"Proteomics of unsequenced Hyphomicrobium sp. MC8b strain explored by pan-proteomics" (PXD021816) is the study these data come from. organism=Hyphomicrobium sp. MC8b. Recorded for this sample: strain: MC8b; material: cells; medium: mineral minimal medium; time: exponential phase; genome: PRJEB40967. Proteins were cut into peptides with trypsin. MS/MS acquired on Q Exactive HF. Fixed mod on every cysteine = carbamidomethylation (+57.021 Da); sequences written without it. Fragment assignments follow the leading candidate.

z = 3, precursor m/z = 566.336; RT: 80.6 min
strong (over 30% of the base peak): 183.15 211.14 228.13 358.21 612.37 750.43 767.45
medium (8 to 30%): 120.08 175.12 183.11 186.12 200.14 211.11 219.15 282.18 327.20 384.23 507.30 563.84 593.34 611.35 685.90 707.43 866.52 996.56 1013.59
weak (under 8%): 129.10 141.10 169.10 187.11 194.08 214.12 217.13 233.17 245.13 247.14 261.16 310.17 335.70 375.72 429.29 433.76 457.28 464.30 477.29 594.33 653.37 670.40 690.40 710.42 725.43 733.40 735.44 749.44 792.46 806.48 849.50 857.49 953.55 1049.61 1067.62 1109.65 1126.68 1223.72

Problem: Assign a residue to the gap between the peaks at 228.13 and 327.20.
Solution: The separation is 99.07, consistent with valine (V) at residue mass 99.07.

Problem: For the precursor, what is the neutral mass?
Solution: The m/z less the proton mass (1.00728), all multiplied by 3, is 1695.986 Da.

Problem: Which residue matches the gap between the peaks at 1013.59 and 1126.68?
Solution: The match is leucine or isoleucine (L/I): gap 113.09, residue mass 113.08.

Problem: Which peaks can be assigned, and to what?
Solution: y1 +R 175.12 | y5 670.40 | y5²⁺ 335.70 | y6 +P 767.45 | y6²⁺ 384.23 | y7 +V 866.52 | y7²⁺ 433.76 | y8 +F 1013.59 | y8²⁺ 507.30 | y9 +I 1126.68 | y9²⁺ 563.84 | y10 +P 1223.72 | y10²⁺ 612.37 | y11²⁺ +F 685.90 | y12²⁺ +V 735.44 | y13²⁺ +N 792.46 | b2 +LN 228.13 | b3 +V 327.20 | y5-NH3 653.37 | y6-H2O 749.44 | y6-NH3 750.43 | y6-NH3²⁺ 375.72 | y7-NH3 849.50 | y8-NH3 996.56 | y9-NH3 1109.65 | b2-NH3 211.11 | b3-NH3 310.17 | a2 200.14 | PI-CO internal 183.15 | NV-CO internal 186.12 | PI internal 211.14 | NV internal 214.12 | FP-CO internal 217.13 | VF-CO internal 219.15 | IF-CO internal 233.17 | FP internal 245.13 | VF internal 247.14 | IF internal 261.16 | FPI internal 358.21 | VFPI internal 457.28 | PPLR internal 464.30 | PPLRE internal 593.34 | imm F 120.08

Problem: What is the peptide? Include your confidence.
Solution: LNVFPIFVPPLRER
ID confidence: almost certain